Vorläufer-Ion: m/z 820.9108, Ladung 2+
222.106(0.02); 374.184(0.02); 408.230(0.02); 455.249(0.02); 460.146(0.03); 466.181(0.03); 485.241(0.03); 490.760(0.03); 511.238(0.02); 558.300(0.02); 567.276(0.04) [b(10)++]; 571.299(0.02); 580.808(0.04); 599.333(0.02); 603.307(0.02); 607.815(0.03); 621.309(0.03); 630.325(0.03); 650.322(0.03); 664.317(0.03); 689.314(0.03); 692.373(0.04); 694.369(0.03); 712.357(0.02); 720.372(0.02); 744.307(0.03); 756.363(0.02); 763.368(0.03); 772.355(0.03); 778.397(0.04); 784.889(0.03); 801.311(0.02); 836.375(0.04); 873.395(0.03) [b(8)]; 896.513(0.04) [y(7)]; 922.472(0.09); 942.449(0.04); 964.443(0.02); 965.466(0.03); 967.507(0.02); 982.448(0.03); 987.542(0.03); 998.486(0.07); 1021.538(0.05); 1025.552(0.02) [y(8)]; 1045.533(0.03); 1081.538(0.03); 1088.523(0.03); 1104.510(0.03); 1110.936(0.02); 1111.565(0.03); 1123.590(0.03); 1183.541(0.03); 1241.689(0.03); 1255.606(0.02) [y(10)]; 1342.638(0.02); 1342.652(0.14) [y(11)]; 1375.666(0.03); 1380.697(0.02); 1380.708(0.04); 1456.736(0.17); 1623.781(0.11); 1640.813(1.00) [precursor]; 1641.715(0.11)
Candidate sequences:
* GQLSDDEKFLFVDK, 90%
Formula: C74H113N17O25
Bond coverage: 6 of 13
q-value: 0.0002
From protein: Myosin-11 (Myh11, O08638)
Precursor neutral mass: 1639.807 Da
Residues the ladder does not order: G1-L3, F9-L10, F11-K14

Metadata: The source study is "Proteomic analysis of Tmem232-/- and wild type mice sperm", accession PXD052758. Sample: Mus musculus. Experimental condition: material: sperm from caudal epididymis; time: 8 weeks old; multiplexed genotypes: Tmem232 knockout and wild type. The protease used was trypsin. Source instrument: timsTOF Pro. Multiply charged fragments may be listed at their singly charged m/z, since the data were charge-deconvoluted.